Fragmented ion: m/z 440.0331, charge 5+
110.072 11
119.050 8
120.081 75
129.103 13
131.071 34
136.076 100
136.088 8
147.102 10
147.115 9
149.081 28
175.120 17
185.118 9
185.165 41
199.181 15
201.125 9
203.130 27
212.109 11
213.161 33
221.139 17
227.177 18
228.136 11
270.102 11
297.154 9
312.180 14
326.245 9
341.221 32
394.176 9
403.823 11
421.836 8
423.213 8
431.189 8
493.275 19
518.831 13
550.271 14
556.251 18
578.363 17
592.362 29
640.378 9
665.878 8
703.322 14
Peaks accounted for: immonium Y at 136.08, immonium F at 120.08, y4 at 556.25, y1 at 175.12, y2 at 312.18, y5 at 703.32, y3-H2O++ at 212.11, immonium H at 110.07, int. IIV at 326.25, y3-H2O at 423.21
Possible peptides:
* YFRPIIVRPGFM(ox)FDEHR (0.90)
Mods: oxidation on M12; Molecular formula: C103H150N28O24S; Monoisotopic mass: 2195.1098 Da; Share of listed intensity explained: 36%; Cleavages seen: 4 of 16; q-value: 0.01; Protein match: MIOREX complex component 2 (COQ11, Q05892); Organism: Saccharomyces cerevisiae

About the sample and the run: The biological source of the sample is Saccharomyces cerevisiae. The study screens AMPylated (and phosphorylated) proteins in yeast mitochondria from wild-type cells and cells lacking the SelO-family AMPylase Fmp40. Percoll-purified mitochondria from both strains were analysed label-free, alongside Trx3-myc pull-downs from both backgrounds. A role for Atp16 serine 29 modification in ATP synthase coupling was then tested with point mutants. Conditions of this sample: material: mitochondria; genotype: fmp40 deletion; method: Orbitrap Exploris 480, DDA positive mode. The enzyme used for digestion was trypsin. The fragments were produced by HCD.